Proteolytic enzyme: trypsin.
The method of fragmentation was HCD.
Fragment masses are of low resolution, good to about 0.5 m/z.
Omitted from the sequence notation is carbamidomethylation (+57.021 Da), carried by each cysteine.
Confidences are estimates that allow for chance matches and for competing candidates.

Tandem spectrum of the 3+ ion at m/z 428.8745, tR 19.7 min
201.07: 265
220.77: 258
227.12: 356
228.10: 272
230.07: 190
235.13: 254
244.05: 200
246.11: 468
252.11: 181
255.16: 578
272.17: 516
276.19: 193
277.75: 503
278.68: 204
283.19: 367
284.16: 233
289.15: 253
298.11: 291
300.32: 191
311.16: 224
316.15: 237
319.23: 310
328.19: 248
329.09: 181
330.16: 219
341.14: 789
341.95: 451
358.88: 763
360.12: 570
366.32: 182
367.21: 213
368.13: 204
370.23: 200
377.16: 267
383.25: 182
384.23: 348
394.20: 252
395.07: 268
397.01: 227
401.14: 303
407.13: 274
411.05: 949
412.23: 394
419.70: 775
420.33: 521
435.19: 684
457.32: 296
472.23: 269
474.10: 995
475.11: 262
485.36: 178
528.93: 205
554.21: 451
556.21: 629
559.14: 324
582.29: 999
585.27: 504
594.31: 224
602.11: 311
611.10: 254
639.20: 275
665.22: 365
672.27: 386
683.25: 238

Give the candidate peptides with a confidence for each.
DRYFTQNANR
Certainty: 0.99

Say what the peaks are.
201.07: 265 n/a
220.77: 258 n/a
227.12: 356 n/a
228.10: 272 n/a
230.07: 190 n/a
235.13: 254 n/a
244.05: 200 a2+
246.11: 468 n/a
252.11: 181 n/a
255.16: 578 n/a
272.17: 516 b2+
276.19: 193 n/a
277.75: 503 n/a
278.68: 204 n/a
283.19: 367 n/a
284.16: 233 n/a
289.15: 253 y2+
298.11: 291 n/a
300.32: 191 n/a
311.16: 224 n/a
316.15: 237 n/a
319.23: 310 n/a
328.19: 248 n/a
329.09: 181 n/a
330.16: 219 n/a
341.14: 789 n/a
341.95: 451 n/a
358.88: 763 n/a
360.12: 570 n/a
366.32: 182 n/a
367.21: 213 n/a
368.13: 204 n/a
370.23: 200 n/a
377.16: 267 n/a
383.25: 182 n/a
384.23: 348 n/a
394.20: 252 n/a
395.07: 268 n/a
397.01: 227 n/a
401.14: 303 n/a
407.13: 274 a3+
411.05: 949 n/a
412.23: 394 n/a
419.70: 775 n/a
420.33: 521 n/a
435.19: 684 b3+
457.32: 296 n/a
472.23: 269 n/a
474.10: 995 y4+
475.11: 262 y4+ iso1
485.36: 178 n/a
528.93: 205 n/a
554.21: 451 n/a
556.21: 629 b9++
559.14: 324 n/a
582.29: 999 b4+
585.27: 504 y9++
594.31: 224 n/a
602.11: 311 y5+
611.10: 254 n/a
639.20: 275 n/a
665.22: 365 n/a
672.27: 386 n/a
683.25: 238 b5+

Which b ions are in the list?
b2, b3, b4, b5 and b9.